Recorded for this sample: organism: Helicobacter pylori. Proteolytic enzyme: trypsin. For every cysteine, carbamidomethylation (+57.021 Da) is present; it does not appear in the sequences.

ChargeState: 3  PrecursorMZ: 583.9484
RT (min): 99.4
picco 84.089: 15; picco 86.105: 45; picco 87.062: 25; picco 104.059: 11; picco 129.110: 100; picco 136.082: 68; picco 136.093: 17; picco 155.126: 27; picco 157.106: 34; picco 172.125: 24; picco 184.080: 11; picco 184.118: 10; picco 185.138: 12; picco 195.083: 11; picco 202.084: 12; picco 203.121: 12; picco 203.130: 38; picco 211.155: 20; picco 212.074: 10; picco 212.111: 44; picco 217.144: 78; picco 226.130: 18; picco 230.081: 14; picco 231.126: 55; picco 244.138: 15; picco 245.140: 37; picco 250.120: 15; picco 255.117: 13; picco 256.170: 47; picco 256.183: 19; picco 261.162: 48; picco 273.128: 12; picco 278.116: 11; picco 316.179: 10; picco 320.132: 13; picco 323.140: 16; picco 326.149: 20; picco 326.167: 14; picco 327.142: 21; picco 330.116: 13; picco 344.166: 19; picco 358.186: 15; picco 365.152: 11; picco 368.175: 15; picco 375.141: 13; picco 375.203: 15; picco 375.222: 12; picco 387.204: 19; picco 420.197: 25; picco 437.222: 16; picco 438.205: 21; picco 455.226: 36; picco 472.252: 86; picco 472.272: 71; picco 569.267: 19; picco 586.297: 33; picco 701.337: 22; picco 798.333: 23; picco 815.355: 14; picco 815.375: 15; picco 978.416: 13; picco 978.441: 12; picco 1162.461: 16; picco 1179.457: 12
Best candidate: GVVMIASNYNDNPNNK - 0.90
PTMs: none
Formula: C73H116N22O26S
Monoisotopic mass: 1748.8152 Da
Precursor error: +4.7 ppm
Source protein: CAG pathogenicity island protein 12 (cagT, Q9ZLU5)
Protein positions: 130-145
Taxon: Helicobacter pylori
Annotation:
mz,ion
375.203,y3
472.252,y4
586.297,y5
815.355,y7
978.416,y8
256.170,b3
387.204,b4
455.226,y4-NH3
569.267,y5-NH3
798.333,y7-NH3
1162.461,y10-NH3